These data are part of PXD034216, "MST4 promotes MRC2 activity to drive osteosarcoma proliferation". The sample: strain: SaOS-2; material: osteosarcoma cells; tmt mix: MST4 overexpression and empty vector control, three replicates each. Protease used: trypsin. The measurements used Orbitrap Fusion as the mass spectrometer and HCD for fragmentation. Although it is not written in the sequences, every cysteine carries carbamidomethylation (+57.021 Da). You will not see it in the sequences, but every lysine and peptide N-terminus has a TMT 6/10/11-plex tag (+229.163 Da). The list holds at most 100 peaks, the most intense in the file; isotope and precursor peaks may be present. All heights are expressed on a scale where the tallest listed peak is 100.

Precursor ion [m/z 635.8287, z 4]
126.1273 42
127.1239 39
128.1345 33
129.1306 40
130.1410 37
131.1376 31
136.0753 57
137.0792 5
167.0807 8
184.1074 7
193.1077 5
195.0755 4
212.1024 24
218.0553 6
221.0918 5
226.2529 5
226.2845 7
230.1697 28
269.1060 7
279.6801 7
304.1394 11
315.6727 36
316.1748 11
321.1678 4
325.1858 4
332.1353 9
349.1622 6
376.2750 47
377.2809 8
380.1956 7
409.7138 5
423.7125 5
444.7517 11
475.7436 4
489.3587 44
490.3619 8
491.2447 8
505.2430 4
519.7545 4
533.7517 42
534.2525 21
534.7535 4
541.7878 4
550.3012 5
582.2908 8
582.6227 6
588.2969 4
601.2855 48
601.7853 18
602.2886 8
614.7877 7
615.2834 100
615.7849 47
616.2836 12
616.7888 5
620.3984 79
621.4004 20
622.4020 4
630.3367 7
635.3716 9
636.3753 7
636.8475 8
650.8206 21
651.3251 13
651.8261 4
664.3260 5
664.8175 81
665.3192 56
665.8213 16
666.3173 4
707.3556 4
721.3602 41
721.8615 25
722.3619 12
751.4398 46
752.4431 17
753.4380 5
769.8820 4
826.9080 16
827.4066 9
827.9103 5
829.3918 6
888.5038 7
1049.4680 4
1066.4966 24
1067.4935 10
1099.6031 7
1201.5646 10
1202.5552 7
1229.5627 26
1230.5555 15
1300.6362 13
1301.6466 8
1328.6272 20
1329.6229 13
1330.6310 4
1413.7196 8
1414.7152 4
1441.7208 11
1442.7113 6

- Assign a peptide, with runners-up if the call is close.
  REDESYGYVLPNHMMLK
P(correct): 99%

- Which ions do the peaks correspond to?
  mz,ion
126.1273,reporter
127.1239,reporter
128.1345,reporter
129.1306,reporter
130.1410,reporter
131.1376,reporter
136.0753,Imm-Y
137.0792,Imm-Y 13C
184.1074,int(PN-CO)
212.1024,int(PN)
221.0918,int(YG)
230.1697,cleaved tag
269.1060,int(HM)
315.6727,b3++
316.1748,b3++ 13C
325.1858,int(LPN)
349.1622,int(PNH)
376.2750,y1
377.2809,y1 13C
380.1956,b4++
423.7125,b5++
444.7517,y5++
489.3587,y2
490.3619,y2 13C
505.2430,b6++
533.7517,b7++
534.2525,b7++ 13C
534.7535,b7++ 13C2
541.7878,y7-NH3++
550.3012,y7++
615.2834,b8++
615.7849,b8++ 13C
616.2836,b8++ 13C2
616.7888,b8++ 13C3
620.3984,y3
621.4004,y3 13C
622.4020,y3 13C2
630.3367,b3
664.8175,b9++
665.3192,b9++ 13C
665.8213,b9++ 13C2
666.3173,b9++ 13C3
721.3602,b10++
721.8615,b10++ 13C
722.3619,b10++ 13C2
751.4398,y4
752.4431,y4 13C
769.8820,b11++
826.9080,b12++
827.4066,b12++ 13C
827.9103,b12++ 13C2
829.3918,b5-NH3
888.5038,y5
1049.4680,b7-NH3
1066.4966,b7
1067.4935,b7 13C
1099.6031,y7
1201.5646,a8
1229.5627,b8
1230.5555,b8 13C
1300.6362,a9
1301.6466,a9 13C
1328.6272,b9
1329.6229,b9 13C
1330.6310,b9 13C2
1413.7196,a10
1414.7152,a10 13C
1441.7208,b10

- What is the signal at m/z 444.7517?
  m/z 444.7517 is assigned as y5++, that is, the last 5 residues (HMMLK), charge 2+.

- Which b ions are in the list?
  b3, b4, b5, b6, b7, b8, b9, b10, b11 and b12.